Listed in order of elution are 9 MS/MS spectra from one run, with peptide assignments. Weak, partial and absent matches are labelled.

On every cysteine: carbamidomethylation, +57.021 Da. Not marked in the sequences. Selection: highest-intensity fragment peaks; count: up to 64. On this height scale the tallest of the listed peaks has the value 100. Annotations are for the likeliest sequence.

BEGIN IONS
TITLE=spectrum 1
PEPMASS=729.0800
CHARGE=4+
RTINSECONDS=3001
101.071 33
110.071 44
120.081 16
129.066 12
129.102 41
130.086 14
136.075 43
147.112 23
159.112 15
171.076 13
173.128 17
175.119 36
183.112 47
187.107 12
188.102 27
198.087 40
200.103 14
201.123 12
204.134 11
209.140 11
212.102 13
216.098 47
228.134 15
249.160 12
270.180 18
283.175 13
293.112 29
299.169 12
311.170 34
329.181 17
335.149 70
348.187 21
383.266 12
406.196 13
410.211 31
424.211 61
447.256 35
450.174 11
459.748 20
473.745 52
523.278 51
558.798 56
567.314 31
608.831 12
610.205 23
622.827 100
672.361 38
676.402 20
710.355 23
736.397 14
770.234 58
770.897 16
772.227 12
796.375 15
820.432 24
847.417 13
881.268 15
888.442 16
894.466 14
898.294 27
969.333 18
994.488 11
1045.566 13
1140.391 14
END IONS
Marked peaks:
- 175.12: y1
- 335.15: y2
- 450.17: y3
- 610.21: y4
- 770.23: y5
- 898.29: y6
- 969.33: y7
- 1140.39: y9
- 710.36: b8
- 847.42: b9
- 424.21: b9++
- 473.75: b10++
- 523.28: b11++
- 558.80: b12++
- 622.83: b13++
- 672.36: b14++
- 736.40: b15++
- 881.27: y6-NH3
- 212.10: b4-NH3++
- 770.90: b16-H2O++
- 820.43: b17-H2O++
- 159.11: SV-CO internal
- 187.11: SV internal
- 188.10: QS-CO internal
- 198.09: QS-H2O internal
- 200.10: AQ internal
- 216.10: QS internal
- 228.13: QV internal
- 270.18: VVA internal
- 299.17: VAQ internal
- 311.17: PGGV internal
- 101.07: Q immonium
- 110.07: H immonium
Sequence: GREPGGVGHVVAQVQSVDGNAQCCDCR picked at isotope +1
Probability correct: 90%
Monoisotopic mass: 2911.2872 Da
From protein: Arf-GAP with coiled-coil, ANK repeat and PH domain-containing protein 1 (ACAP1, Q15027)

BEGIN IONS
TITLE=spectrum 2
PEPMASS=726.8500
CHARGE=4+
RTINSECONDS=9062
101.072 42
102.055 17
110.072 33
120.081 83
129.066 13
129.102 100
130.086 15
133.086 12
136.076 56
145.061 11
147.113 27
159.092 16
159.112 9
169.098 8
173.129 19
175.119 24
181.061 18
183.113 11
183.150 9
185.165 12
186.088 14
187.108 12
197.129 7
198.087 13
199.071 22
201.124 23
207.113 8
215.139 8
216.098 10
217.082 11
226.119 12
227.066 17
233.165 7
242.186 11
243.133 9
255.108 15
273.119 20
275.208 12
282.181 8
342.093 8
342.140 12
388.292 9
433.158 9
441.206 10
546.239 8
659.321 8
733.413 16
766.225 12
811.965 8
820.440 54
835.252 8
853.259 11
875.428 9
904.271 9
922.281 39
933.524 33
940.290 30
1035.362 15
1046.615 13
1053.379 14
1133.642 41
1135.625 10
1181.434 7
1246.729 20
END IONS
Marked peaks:
- 147.11: y1
- 275.21: y2
- 388.29: y3
- 733.41: y6
- 820.44: y7
- 933.52: y8
- 1046.62: y9
- 1133.64: y10
- 1246.73: y11
- 129.10: y1-H2O
- 130.09: y1-NH3
- 227.07: b2-H2O
- 342.09: b3-H2O
- 766.23: b7-H2O
- 853.26: b8-H2O
- 940.29: b9-H2O
- 1053.38: b10-H2O
- 1181.43: b11-H2O
- 102.06: a1
- 217.08: a2
- 255.11: QSG-H2O internal
- 273.12: QSG internal
- 433.16: SSEE internal
- 101.07: Q immonium
- 110.07: H immonium
Sequence: EDDDGDHSSLQSGQSVISLLSSEELKK picked at isotope +1
Probability correct: 90%
Monoisotopic mass: 2902.3680 Da
From protein: Pro-interleukin-16 (IL16, Q14005)

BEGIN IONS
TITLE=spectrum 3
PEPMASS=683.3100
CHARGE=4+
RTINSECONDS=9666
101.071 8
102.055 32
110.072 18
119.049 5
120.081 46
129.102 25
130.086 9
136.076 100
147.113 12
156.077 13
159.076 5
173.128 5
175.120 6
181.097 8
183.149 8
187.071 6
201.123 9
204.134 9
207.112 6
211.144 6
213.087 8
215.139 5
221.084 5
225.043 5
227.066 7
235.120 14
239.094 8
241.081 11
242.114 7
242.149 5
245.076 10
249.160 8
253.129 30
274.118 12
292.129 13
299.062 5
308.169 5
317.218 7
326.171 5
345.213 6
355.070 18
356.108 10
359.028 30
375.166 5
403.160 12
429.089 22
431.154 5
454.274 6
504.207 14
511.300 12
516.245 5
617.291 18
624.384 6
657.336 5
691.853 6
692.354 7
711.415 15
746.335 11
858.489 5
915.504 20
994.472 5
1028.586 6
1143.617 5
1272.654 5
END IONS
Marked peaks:
- 147.11: y1
- 204.13: y2
- 317.22: y3
- 454.27: y4
- 511.30: y5
- 624.38: y6
- 711.42: y7
- 858.49: y8
- 915.50: y9
- 1028.59: y10
- 1143.62: y11
- 1272.65: y12
- 129.10: y1-H2O
- 130.09: y1-NH3
- 691.85: y13-H2O++
- 692.35: y13-NH3++
- 213.09: b2-CH4SO
- 274.12: SFG-H2O internal
- 292.13: SFG internal
- 308.17: LGH internal
- 101.07: Q immonium
- 102.06: E immonium
- 110.07: H immonium
- 120.08: F immonium
- 136.08: Y immonium
Sequence: [Acetyl]-M[Oxidation]SFGEIEEDAYQEDLGFSLGHLGK
Probability correct: 99%
Monoisotopic mass: 2729.2167 Da
From protein: U4/U6 small nuclear ribonucleoprotein Prp31 (PRPF31, Q8WWY3)

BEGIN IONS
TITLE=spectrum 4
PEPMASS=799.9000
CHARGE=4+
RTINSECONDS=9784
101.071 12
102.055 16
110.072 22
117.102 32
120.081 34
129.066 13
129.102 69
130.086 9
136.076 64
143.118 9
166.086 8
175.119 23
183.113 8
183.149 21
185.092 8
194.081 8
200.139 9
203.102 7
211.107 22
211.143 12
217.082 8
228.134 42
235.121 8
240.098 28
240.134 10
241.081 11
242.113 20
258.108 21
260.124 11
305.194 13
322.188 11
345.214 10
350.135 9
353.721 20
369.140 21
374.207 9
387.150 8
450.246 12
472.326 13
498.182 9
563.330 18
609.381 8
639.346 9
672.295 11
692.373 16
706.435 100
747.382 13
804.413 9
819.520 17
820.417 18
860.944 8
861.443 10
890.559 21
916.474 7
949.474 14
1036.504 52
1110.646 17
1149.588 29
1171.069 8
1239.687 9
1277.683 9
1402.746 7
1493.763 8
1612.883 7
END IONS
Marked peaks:
- 175.12: y1
- 322.19: y2
- 450.25: y3
- 563.33: y4
- 692.37: y5
- 949.47: y7
- 1036.50: y8
- 1149.59: y9
- 1277.68: y10
- 639.35: y10++
- 1493.76: y12
- 747.38: y12++
- 860.94: y14++
- 1171.07: y19++
- 861.44: y21+++
- 228.13: b2
- 211.11: b2-NH3
- 200.14: a2
- 369.14: EQE-H2O internal
- 387.15: EQE internal
- 101.07: Q immonium
- 102.06: E immonium
- 120.08: F immonium
Sequence: VQEQELKSEFEQNLSEKLSEQELQFR picked at isotope +1
Probability correct: 85%
Monoisotopic mass: 3194.5732 Da
From protein: MICOS complex subunit MIC60 (IMMT, Q16891)

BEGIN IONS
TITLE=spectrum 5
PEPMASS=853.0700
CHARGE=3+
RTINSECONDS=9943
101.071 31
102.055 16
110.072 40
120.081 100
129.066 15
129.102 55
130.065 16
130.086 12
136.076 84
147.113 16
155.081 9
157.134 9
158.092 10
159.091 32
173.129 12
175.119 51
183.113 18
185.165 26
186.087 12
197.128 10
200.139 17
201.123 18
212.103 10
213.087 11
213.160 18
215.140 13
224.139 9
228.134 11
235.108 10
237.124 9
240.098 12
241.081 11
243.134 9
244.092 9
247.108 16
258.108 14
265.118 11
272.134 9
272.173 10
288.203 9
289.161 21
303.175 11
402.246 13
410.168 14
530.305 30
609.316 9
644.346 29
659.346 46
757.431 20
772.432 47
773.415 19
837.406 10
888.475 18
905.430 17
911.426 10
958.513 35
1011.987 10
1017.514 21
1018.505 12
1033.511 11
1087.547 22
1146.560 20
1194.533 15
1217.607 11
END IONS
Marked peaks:
- 175.12: y1
- 289.16: y2
- 402.25: y3
- 530.31: y4
- 659.35: y5
- 772.43: y6
- 958.51: y7
- 1087.55: y8
- 213.16: b2
- 609.32: b5
- 837.41: b7
- 1194.53: b10
- 158.09: y1-NH3
- 272.13: y2-NH3
- 185.17: a2
- 200.14: LN-CO internal
- 215.14: LE-CO internal
- 228.13: LN internal
- 240.10: EQ-H2O internal
- 243.13: LE internal
- 244.09: QD internal
- 258.11: EQ internal
- 101.07: Q immonium
- 102.06: E immonium
- 110.07: H immonium
- 120.08: F immonium
- 159.09: W immonium
Sequence: IVVHCNNNQDFQ[Deamidated]EWLEQLNR
Probability correct: 60%
Other candidates: IVVHCNNNQDFQEWLEQLNR picked at isotope +1 (35%)
Deamidation and a 13C precursor both add about 1 Da.
From protein: Rho guanine nucleotide exchange factor 6 (ARHGEF6, Q15052)

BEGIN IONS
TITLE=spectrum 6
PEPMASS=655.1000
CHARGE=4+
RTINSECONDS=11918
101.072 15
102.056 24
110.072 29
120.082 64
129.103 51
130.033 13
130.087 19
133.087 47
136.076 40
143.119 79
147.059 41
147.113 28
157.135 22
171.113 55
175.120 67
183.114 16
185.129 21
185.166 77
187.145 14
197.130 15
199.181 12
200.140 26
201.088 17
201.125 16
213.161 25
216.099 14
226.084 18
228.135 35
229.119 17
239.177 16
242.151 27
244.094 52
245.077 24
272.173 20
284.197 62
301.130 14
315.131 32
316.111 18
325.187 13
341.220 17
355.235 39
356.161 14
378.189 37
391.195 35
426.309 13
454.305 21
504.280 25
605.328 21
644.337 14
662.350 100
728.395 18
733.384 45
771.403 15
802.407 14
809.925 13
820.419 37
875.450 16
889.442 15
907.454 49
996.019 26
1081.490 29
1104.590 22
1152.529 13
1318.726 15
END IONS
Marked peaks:
- 147.11: y1
- 1104.59: y9
- 1318.73: y11
- 728.40: y12++
- 809.93: y13++
- 875.45: y14++
- 996.02: y17++
- 213.16: b2
- 129.10: y1-H2O
- 130.09: y1-NH3
- 771.40: y6-H2O
- 185.17: a2
- 102.06: E immonium
- 110.07: H immonium
- 136.08: Y immonium
Sequence: VLNEAVGALMYHTITLTREDLEK picked at isotope +1
Probability correct: 90%
Monoisotopic mass: 2615.3629 Da
From protein: C-terminal-binding protein 1 (CTBP1, Q13363)

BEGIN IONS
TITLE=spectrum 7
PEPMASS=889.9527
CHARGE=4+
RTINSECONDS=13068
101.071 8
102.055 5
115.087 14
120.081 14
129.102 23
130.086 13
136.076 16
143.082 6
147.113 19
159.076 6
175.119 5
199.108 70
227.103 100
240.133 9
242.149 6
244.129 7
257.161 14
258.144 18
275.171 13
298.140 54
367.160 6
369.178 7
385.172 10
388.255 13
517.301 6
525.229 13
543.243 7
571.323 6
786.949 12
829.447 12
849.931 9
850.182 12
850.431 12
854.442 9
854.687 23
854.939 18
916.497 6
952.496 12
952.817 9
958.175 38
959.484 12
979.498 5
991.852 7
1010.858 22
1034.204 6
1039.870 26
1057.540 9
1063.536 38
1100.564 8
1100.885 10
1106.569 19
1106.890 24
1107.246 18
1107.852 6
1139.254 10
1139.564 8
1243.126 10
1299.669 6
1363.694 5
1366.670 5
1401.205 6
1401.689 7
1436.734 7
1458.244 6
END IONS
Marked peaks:
- 147.11: y1
- 275.17: y2
- 388.26: y3
- 517.30: y4
- 916.50: y8
- 786.95: y13++
- 829.45: y21+++
- 1436.73: y25++
- 958.18: y25+++
- 991.85: y26+++
- 1010.86: y27+++
- 1039.87: y28+++
- 1063.54: y29+++
- 1106.57: y30+++
- 143.08: b2
- 240.13: b3
- 369.18: b4
- 129.10: y1-H2O
- 130.09: y1-NH3
- 257.16: y2-H2O
- 258.14: y2-NH3
- 115.09: a2
- 298.14: APE internal
- 385.17: PEAS internal
- 543.24: PEASGT internal
- 101.07: Q immonium
- 102.06: E immonium
Sequence: AAPEASGTPSSDAVSRLEEEMRKLQATVQELQK
Probability correct: 90%
Monoisotopic mass: 3555.7839 Da
From protein: Coronin-1A (CORO1A, P31146)

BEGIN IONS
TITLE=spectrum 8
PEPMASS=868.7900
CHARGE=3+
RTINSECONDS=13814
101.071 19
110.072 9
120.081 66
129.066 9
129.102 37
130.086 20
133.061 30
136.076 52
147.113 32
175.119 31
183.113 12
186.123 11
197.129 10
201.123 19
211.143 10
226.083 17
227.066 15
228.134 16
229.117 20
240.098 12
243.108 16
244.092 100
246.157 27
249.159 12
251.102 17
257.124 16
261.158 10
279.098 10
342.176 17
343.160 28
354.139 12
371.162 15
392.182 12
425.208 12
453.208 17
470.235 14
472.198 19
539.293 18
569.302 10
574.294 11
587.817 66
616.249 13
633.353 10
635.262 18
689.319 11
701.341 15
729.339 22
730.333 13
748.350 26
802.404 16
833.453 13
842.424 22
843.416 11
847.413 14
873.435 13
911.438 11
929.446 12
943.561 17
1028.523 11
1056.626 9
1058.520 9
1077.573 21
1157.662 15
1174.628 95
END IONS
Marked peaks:
- 147.11: y1
- 833.45: y7
- 1077.57: y9
- 539.29: y9++
- 1174.63: y10
- 587.82: y10++
- 244.09: b2
- 343.16: b3
- 472.20: b4
- 635.26: b5
- 748.35: b6
- 847.41: b7
- 129.10: y1-H2O
- 130.09: y1-NH3
- 226.08: b2-H2O
- 227.07: b2-NH3
- 730.33: b6-H2O
- 183.11: LS-H2O internal
- 201.12: LS internal
- 211.14: IP internal
- 228.13: QV internal
- 229.12: VE internal
- 243.11: QN internal
- 257.12: QQ internal
- 342.18: QNV internal
- 392.18: VEY internal
- 470.24: VQQN internal
- 616.25: PPFCN internal
- 729.34: PPFCNL internal
- 101.07: Q immonium
- 120.08: F immonium
- 136.08: Y immonium
Sequence: DQVEYLVQQNVIPPFCNLLSVK picked at isotope +1
Probability correct: 90%
Monoisotopic mass: 2602.3465 Da
From protein: Importin subunit alpha-4 (KPNA3, O00505)

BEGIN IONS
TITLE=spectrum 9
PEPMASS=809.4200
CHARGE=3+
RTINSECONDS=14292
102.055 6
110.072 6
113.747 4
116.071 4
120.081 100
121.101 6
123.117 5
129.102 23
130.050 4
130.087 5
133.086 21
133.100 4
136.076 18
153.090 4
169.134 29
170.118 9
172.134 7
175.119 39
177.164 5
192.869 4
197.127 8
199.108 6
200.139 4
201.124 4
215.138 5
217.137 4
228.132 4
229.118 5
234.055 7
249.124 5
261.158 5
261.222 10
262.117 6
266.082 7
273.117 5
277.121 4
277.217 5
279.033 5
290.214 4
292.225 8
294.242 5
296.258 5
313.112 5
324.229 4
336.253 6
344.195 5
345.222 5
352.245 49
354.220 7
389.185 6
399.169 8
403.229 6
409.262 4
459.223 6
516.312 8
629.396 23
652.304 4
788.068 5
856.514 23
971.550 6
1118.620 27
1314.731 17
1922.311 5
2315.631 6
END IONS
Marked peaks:
- 175.12: y1
- 403.23: y3
- 516.31: y4
- 629.40: y5
- 856.51: y7
- 971.55: y8
- 1118.62: y9
- 1314.73: y11
- 277.12: b2
- 273.12: y2-NH3
- 102.06: a1
- 249.12: a2
- 169.13: PV-CO internal
- 197.13: PV internal
- 200.14: NL-CO internal
- 201.12: SI internal
- 228.13: NL internal
- 229.12: LD internal
- 261.16: IF internal
- 344.20: FPV internal
- 459.22: PVFD internal
- 120.08: F immonium
Sequence: EFTGSQNSIFPVFDNLLLLDR picked at isotope +1
Probability correct: 90%
Monoisotopic mass: 2424.2325 Da
From protein: Vacuolar protein sorting-associated protein 33A (VPS33A, Q96AX1)

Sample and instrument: The sample under study is from Homo sapiens. Sample conditions: material: peripheral blood mononuclear cells; treatment: inflammatory stimulation; extract: nuclear proteins; method: Q Exactive LC-MS/MS. Protease used: trypsin. Ions fragmented via HCD.